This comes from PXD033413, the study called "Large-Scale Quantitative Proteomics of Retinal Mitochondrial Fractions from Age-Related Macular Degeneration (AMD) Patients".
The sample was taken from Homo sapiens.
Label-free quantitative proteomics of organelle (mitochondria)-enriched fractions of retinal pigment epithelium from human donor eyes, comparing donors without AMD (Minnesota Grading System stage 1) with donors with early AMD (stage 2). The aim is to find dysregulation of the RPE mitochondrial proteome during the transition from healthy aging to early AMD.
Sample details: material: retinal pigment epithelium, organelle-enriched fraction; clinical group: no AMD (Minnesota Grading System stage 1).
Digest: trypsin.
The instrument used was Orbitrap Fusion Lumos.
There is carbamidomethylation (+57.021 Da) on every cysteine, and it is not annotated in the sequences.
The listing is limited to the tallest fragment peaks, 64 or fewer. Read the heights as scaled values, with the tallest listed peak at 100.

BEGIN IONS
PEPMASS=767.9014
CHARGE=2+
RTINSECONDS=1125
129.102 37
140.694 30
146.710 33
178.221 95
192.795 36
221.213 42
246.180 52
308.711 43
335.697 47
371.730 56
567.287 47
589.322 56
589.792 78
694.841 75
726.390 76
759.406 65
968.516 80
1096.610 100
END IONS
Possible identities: {"TEAHKEIHSQQVK": "99%"}
Theoretical neutral mass: 1533.7900 Da; Precursor error: -1.1 ppm; Share of listed intensity explained: 50%; Cleavages seen: 6 of 12; Source protein: Syntaxin-18 (STX18, Q9P2W9); Location: 116-128; Species: Homo sapiens; Observed mass: 1533.788 Da
Explained peaks:
y9: 1096.61
y8: 968.52
y6: 726.39
b12++: 694.84
y5: 589.32
y2: 246.18
b5: 567.29
y1-H2O: 129.10